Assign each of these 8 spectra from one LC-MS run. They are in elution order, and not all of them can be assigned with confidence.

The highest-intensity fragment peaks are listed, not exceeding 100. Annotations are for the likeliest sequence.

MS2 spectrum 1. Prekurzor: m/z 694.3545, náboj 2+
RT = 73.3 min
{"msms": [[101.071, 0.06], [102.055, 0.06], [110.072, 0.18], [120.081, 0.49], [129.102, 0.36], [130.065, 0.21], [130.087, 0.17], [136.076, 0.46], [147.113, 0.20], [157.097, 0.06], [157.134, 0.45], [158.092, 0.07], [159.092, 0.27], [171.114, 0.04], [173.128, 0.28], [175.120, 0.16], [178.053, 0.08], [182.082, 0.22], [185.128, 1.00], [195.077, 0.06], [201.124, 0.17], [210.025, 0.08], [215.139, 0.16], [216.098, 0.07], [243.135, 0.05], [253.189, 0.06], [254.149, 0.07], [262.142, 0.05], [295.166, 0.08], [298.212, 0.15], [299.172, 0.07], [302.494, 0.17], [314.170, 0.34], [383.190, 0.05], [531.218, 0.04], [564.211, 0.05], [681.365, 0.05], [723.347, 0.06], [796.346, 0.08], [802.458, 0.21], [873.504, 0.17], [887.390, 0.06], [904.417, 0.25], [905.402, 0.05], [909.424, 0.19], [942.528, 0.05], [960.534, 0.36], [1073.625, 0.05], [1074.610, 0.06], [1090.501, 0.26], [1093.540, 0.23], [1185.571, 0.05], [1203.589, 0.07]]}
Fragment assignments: 101.071 is immonium Q, 102.055 is immonium E, 110.072 is immonium H, 136.076 is immonium Y, 157.134 is a2, 159.092 is immonium W, 182.082 is y1, 185.128 is b2, 295.166 is y2, 298.212 is b3, 299.172 is internal GQL, 887.390 is y8-NH3, 904.417 is y8, 1090.501 is y9, 1093.540 is b10, 1185.571 is y10-H2O, 1203.589 is y10
Peptide candidates: {"LALWGEHTGQLY": "80%"}
Precursor neutral mass: 1386.694 Da

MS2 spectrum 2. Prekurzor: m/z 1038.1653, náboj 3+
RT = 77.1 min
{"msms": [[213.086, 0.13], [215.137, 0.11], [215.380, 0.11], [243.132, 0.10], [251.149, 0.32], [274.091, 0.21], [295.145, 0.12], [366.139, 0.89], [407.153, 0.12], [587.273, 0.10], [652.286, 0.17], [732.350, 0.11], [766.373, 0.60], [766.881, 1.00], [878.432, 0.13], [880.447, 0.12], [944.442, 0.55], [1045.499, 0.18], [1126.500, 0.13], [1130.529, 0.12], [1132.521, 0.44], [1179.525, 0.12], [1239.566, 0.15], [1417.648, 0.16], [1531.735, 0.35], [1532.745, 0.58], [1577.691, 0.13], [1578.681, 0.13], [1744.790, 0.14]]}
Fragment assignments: no ion series assigned
Peptide candidates: unidentified
Precursor neutral mass: 3111.474 Da

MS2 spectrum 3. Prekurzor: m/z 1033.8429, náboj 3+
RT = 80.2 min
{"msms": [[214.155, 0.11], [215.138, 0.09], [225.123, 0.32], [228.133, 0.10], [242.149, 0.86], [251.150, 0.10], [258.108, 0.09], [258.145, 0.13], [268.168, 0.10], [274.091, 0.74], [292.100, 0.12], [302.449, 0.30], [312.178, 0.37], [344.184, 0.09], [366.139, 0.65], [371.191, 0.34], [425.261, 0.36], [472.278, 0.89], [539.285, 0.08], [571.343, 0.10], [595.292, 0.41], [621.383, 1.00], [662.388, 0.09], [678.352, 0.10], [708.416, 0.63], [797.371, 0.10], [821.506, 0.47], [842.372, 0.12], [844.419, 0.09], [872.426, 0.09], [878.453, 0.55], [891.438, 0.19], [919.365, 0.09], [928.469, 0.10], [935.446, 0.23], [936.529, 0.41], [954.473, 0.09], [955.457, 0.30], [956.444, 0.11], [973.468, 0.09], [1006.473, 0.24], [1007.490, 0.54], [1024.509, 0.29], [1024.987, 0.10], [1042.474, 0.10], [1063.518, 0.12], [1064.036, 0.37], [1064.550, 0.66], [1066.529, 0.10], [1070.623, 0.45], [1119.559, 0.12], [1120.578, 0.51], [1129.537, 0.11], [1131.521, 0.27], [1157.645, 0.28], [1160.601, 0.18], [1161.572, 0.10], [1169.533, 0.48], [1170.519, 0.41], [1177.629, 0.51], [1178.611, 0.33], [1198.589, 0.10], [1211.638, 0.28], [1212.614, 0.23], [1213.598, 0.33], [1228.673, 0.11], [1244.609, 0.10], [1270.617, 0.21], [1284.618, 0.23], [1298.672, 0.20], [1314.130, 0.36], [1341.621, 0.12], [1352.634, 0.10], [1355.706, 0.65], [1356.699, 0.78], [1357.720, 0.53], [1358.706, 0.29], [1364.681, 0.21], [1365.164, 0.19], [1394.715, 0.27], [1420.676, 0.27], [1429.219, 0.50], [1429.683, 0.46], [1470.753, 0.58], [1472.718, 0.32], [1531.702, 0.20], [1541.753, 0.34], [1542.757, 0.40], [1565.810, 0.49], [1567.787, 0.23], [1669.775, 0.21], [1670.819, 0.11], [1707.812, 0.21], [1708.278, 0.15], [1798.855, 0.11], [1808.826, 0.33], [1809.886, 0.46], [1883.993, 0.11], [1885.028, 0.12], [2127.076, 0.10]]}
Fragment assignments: 214.155 is a2, 225.123 is b2-NH3, 242.149 is b2, 312.178 is y2, 371.191 is b3, 425.261 is y3, 621.383 is y5, 678.352 is y12++, 708.416 is y6, 821.506 is y7, 842.372 is b7-NH3, 891.438 is y16-NH3++, 936.529 is y8, 954.473 is b8-H2O, 955.457 is b8-NH3, 1007.490 is y18++, 1064.036 is y19++, 1120.578 is y20++, 1211.638 is y10, 1213.598 is y21++, 1270.617 is y22++, 1298.672 is y11, 1314.130 is y23++, 1355.706 is y12, 1356.699 is y12 M+1, 1364.681 is y24++, 1420.676 is y25-NH3++, 1429.219 is y25++, 1470.753 is y13, 1541.753 is y14, 1542.757 is y14 M+1, 1670.819 is y15, 1798.855 is y16, 2127.076 is y19
Peptide candidates: {"LQETSNWLLSQQQ[Deamidated]ADGSFQDLSPVIHR at M+1": "75%"}
Precursor neutral mass: 3098.507 Da (M+1 peak)

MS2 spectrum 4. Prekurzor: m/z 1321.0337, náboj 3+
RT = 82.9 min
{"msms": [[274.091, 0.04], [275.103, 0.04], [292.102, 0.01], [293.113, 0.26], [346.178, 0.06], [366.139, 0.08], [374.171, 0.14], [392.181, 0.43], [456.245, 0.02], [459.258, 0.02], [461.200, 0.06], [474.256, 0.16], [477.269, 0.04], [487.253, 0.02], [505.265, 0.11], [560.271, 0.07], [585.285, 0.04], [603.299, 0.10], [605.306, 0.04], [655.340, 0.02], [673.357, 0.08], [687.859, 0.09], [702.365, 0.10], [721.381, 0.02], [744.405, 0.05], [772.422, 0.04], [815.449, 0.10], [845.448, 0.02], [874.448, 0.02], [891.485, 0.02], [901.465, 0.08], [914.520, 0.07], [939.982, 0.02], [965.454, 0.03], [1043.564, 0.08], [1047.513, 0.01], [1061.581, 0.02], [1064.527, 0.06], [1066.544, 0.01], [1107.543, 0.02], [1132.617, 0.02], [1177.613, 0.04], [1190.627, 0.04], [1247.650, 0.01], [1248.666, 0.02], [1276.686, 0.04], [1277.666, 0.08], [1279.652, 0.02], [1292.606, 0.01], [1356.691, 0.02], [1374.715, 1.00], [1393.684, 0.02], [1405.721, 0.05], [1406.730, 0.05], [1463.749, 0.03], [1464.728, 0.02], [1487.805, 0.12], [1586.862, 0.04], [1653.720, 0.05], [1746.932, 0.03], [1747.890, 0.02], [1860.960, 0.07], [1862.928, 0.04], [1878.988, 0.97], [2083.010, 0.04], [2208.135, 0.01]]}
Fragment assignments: no ion series assigned
Peptide candidates: none found
Precursor neutral mass: 3960.079 Da

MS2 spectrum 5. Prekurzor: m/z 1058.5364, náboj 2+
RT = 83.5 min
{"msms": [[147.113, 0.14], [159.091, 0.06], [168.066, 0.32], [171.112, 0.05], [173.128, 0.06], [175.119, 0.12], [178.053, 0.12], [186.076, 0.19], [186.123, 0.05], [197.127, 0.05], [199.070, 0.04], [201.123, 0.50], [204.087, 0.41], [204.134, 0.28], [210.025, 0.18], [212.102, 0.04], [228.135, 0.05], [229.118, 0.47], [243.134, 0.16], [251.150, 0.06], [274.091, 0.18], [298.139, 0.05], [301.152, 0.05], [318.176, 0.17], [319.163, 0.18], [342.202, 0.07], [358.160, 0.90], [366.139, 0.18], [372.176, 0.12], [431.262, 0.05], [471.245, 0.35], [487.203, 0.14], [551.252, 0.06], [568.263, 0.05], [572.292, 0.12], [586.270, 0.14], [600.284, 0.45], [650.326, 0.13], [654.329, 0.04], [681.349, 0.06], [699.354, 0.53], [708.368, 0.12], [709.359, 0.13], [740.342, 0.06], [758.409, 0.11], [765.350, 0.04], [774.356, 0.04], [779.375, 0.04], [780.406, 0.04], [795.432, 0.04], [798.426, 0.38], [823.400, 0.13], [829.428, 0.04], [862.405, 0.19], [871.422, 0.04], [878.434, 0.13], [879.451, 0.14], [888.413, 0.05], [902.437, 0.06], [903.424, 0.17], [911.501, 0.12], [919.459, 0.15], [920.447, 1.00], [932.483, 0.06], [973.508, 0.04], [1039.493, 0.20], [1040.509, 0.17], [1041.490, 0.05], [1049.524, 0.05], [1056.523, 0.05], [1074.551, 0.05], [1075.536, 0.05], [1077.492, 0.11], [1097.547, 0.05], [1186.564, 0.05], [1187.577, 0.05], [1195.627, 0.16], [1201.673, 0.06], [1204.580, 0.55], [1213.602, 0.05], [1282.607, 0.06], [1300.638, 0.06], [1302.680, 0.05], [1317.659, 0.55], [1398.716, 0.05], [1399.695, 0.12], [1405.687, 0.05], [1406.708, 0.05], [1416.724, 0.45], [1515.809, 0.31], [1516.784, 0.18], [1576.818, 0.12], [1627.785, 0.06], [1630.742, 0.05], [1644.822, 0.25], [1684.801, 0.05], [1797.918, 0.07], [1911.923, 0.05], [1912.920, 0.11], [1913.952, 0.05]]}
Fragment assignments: 147.113 is y1, 186.123 is y2-H2O, 201.123 is a2, 204.134 is y2, 212.102 is internal PN, 228.135 is internal IN, 229.118 is b2, 243.134 is internal LE, 301.152 is y3-NH3, 318.176 is y3, 342.202 is internal IEV, 358.160 is b3, 372.176 is internal EIE, 431.262 is y4, 471.245 is b4, 572.292 is a5, 600.284 is b5, 681.349 is b6-H2O, 699.354 is b6, 709.359 is y6, 758.409 is y13++, 780.406 is b7-H2O, 798.426 is b7, 823.400 is y7, 879.451 is y15++, 903.424 is y8-NH3, 911.501 is b8, 920.447 is y8, 1049.524 is prec-NH3++, 1195.627 is b10, 1204.580 is y10, 1300.638 is y11-NH3, 1317.659 is y11, 1399.695 is y12-NH3, 1406.708 is b12, 1416.724 is y12, 1515.809 is y13, 1627.785 is y14-NH3, 1644.822 is y14, 1684.801 is b14, 1797.918 is b15, 1911.923 is b16, 1912.920 is b16 M+1
Peptide candidates: {"DLEIEVVLFHPNYN[Deamidated]INGK at M+1": "90%"}
Explained intensity: 64%
Cleavages seen: 14 of 17
Precursor neutral mass: 2115.058 Da (M+1 peak)

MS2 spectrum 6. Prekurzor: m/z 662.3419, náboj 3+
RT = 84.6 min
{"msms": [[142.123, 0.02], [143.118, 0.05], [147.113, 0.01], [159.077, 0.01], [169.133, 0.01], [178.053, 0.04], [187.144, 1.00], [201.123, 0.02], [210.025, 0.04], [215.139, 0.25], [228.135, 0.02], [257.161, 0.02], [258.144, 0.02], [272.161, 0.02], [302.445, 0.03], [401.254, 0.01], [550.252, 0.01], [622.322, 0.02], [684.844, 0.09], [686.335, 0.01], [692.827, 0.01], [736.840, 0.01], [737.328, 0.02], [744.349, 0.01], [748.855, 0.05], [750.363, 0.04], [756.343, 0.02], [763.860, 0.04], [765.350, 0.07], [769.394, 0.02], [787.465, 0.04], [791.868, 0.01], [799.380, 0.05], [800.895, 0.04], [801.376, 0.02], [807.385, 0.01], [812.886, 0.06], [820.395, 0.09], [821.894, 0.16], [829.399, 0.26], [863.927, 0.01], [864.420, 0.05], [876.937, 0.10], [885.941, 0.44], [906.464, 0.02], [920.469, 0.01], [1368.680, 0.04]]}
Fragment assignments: 147.113 is y1, 159.077 is internal GT, 187.144 is a2, 201.123 is internal SL, 215.139 is b2, 257.161 is y2-H2O, 258.144 is y2-NH3, 272.161 is internal LGT, 684.844 is y12++, 750.363 is y13++, 787.465 is y7, 800.895 is y14++, 820.395 is y15-H2O++, 829.399 is y15++, 876.937 is y16-H2O++, 885.941 is y16++, 1368.680 is y12
Peptide candidates: {"TILGTMPAFEVSLQALQK plus a calcium ion in place of two protons (+37.947 Da), site not determined": "40%"}
Precursor neutral mass: 1984.004 Da

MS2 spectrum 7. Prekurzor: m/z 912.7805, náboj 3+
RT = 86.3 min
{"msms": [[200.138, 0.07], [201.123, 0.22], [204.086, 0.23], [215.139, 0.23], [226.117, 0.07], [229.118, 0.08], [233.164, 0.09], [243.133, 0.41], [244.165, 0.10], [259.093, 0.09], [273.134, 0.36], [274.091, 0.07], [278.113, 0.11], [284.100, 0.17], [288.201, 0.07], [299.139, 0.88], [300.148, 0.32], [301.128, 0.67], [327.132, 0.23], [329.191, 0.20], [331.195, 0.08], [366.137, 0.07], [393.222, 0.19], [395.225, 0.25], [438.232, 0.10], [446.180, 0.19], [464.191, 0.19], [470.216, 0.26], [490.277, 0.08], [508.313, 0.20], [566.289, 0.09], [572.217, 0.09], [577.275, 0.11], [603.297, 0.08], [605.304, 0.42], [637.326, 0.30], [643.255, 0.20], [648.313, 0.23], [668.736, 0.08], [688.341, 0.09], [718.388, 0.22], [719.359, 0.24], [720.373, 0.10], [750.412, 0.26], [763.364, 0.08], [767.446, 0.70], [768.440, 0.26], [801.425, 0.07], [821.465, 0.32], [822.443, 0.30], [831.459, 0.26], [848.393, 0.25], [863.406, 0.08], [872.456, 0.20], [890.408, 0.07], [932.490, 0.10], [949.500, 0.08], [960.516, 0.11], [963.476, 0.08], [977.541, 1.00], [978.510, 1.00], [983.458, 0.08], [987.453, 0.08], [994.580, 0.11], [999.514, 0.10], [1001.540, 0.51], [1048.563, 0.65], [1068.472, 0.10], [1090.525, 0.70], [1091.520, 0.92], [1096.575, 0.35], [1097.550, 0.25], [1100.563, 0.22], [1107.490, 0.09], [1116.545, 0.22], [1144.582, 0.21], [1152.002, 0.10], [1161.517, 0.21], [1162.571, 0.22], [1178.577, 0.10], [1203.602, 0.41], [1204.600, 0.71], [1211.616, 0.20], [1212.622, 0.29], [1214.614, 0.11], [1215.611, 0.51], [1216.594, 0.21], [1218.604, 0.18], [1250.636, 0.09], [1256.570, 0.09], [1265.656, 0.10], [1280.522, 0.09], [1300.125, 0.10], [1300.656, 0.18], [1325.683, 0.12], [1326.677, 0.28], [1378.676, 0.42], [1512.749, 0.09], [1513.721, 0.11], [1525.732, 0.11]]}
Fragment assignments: no ion series assigned
Peptide candidates: unidentified
Precursor neutral mass: 2735.320 Da

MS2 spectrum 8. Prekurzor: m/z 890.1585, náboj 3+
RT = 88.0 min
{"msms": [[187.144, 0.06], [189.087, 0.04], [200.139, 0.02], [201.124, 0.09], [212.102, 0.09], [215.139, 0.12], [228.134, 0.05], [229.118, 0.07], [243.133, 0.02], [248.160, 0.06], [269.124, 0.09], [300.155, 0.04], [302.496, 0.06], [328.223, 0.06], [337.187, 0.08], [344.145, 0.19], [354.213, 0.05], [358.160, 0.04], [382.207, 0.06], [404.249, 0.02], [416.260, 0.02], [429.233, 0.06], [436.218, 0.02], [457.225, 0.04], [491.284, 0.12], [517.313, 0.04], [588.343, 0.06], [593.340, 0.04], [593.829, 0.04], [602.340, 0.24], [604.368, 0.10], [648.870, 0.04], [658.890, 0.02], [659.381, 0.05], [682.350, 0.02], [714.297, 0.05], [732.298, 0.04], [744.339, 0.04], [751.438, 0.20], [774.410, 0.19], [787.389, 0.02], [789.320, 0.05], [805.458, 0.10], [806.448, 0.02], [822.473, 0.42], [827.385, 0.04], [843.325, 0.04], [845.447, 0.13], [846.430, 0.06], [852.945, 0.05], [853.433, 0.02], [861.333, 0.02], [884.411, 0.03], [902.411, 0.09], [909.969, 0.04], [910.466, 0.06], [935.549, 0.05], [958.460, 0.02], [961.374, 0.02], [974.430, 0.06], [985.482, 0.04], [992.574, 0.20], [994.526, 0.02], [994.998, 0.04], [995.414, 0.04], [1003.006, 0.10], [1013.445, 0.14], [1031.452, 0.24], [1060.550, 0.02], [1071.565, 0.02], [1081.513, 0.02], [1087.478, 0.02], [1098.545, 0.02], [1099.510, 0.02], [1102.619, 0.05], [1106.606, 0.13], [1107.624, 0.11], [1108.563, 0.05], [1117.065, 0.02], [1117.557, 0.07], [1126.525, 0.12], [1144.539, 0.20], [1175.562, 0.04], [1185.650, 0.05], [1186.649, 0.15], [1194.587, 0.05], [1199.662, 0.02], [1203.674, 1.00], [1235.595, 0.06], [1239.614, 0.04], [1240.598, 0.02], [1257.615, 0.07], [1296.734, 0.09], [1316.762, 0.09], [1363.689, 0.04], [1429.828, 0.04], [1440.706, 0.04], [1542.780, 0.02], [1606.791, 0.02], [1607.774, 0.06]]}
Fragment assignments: no ion series assigned
Peptide candidates: no confident match
Precursor neutral mass: 2667.454 Da

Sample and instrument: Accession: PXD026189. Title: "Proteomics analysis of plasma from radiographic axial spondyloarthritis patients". The origin of the sample is Homo sapiens. Plasma proteomics of biologic-naive axial spondyloarthritis patients before and during treatment with the TNF inhibitor adalimumab, sampled at baseline, day 3-5, week 2 and week 14. Patients were classified as responders or non-responders by ASAS20 at week 14 to find markers of treatment effect and response. Sample conditions: material: depleted plasma; treatment: adalimumab; clinical group: axial spondyloarthritis, non-responder. Protease: trypsin. Data were collected on Q Exactive HF.